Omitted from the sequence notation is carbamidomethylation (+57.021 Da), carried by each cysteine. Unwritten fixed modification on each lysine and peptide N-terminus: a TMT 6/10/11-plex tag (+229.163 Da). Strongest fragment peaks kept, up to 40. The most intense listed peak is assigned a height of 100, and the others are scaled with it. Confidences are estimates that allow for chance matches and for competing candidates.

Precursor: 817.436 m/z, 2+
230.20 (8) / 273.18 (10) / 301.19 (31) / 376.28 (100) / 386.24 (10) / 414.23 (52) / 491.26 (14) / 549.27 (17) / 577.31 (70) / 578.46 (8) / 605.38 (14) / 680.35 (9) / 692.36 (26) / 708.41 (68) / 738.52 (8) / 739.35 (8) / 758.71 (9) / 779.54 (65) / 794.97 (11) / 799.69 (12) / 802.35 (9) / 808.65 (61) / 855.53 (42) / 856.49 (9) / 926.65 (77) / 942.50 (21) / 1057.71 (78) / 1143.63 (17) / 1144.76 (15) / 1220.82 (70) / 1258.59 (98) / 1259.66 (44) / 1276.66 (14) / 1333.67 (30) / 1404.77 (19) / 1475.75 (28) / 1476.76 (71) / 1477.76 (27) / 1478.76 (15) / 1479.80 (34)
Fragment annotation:
376.28	y1 +K
491.26	y2 +D
605.38	y3 +N
692.36	y4 +S
779.54	y5 +S
926.65	y6 +F
1057.71	y7 +M
1220.82	y8 +Y
1333.67	y9 +L
301.19	b1 +A
414.23	b2 +L
577.31	b3 +Y
708.41	b4 +M
855.53	b5 +F
942.50	b6 +S
1143.63	b8 +SN
1258.59	b9 +D
273.18	a1
386.24	a2
549.27	a3
680.35	a4
808.65	parent-H2O^2
578.46	b3 13C
856.49	b5 13C
1144.76	b8 13C
1259.66	b9 13C
Match: ALYMFSSNDK - 99%
PTMs: only the fixed ones
Elemental formula: C68[13C]8H118N14[15N]2O21S
Share of listed intensity explained: 79%
Bond coverage: 9 of 9
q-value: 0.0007
Taxon: Homo sapiens
Cleavage: one end was not made by the enzyme
Order not shown by the fragments: none

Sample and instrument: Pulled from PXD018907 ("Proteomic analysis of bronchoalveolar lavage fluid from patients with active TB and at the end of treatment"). The sample was prepared from Homo sapiens. BALF supernatant filtered, concentrated, albumin/IgG depleted, acetone precipitated, FASP trypsin digestion, TMT 10-plex labelling, pooled, C18 StageTip high-pH fractionation (10 fractions); nanoLC C18, Orbitrap Fusion Lumos, positive DDA SPS-MS3. Conditions of this sample: material: bronchoalveolar lavage fluid supernatant; mixed groups: active TB pretreatment and end of treatment in one TMT set; extract: albumin and IgG depleted, C18 StageTip fractionated peptides; fraction: fraction 7. Enzyme: trypsin. The instrument was Orbitrap Fusion Lumos, and the fragmentation method was CID. Fragment m/z values are accurate only to about 0.5.